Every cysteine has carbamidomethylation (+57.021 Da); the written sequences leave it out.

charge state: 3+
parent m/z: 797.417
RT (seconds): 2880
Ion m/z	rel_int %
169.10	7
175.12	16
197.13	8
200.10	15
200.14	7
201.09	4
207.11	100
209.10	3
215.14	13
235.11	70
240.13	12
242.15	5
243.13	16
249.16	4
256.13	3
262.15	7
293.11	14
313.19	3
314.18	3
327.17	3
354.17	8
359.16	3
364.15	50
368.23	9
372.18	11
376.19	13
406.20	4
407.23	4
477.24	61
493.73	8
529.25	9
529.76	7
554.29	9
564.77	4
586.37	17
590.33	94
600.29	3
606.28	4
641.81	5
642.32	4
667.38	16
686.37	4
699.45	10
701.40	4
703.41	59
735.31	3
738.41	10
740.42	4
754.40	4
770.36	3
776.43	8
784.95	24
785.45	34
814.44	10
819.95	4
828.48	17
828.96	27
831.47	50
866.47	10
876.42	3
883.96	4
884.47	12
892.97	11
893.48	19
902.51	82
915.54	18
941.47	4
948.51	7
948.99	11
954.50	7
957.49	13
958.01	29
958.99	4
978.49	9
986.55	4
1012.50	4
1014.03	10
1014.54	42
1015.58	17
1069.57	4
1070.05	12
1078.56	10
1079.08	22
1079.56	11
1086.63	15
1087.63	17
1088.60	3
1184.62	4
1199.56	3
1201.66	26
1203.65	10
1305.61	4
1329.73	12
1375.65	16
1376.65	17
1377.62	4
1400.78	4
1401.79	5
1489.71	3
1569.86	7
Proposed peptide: AYELEESPAAKDAIAQILTNSR
Match probability: 99%
Modified residues: none
Formula: C103H168N28O37
Calculated mass: 2389.2125 Da
Matched intensity: 74%
Backbone bonds with an ion: 19 of 21
Peak labels: {"a2": 207.11, "y5": 590.33, "y8": 902.51, "b2": 235.11, "b4": 477.24, "y6": 703.41, "b3": 364.15, "y7": 831.47, "y15^2 13C": 785.45, "y11": 1201.66, "y15^2": 784.95, "y9": 1015.58, "y10 13C": 1087.63, "b13 13C": 1376.65, "b13": 1375.65, "y1": 175.12, "int. EL": 243.13, "int. AQ": 200.10, "y10": 1086.63, "int. YE": 293.11, "y3": 376.19, "int. LT": 215.14, "b18^2": 957.49, "y20-NH3^2": 1070.05, "y12": 1329.73, "y17-NH3^2": 884.47, "int. PAA": 240.13, "b18-NH3^2": 948.99, "int. ELE": 372.18, "y17^2": 892.97, "y20^2": 1078.56, "y19^2": 1014.03, "y7-NH3": 814.44, "int. PAAK": 368.23, "int. PAAKDA": 554.29, "y15-NH3^2": 776.43, "int. ELE-H2O": 354.17, "int. LT-H2O": 197.13, "int. PA": 169.10, "y2": 262.15, "int. AK": 200.14, "b18-H2O^2": 948.51, "y13 13C": 1401.79, "int. QI": 242.15, "y16-NH3^2": 819.95, "y7-H2O^2": 407.23, "int. YEL": 406.20, "y17-H2O^2": 883.96, "y11-NH3": 1184.62, "b5": 606.28, "y20-H2O^2": 1069.57, "y13": 1400.78, "y6-NH3": 686.37, "int. SPA": 256.13, "int. IAQ": 313.19, "int. SPAA": 327.17, "b6": 735.31, "y3-NH3": 359.16}

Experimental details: The biological source of the sample is Burkholderia sp. H5.7(2011). Sample conditions: strain: SRS-46; genome: SAMN08567954; material: cells; treatment: untreated (no uranium); dose: 0 µM uranium; time: 1 day; medium: 4 M medium with 0.04% yeast extract. The proteins underwent trypsin digestion. MS instrument: Q Exactive.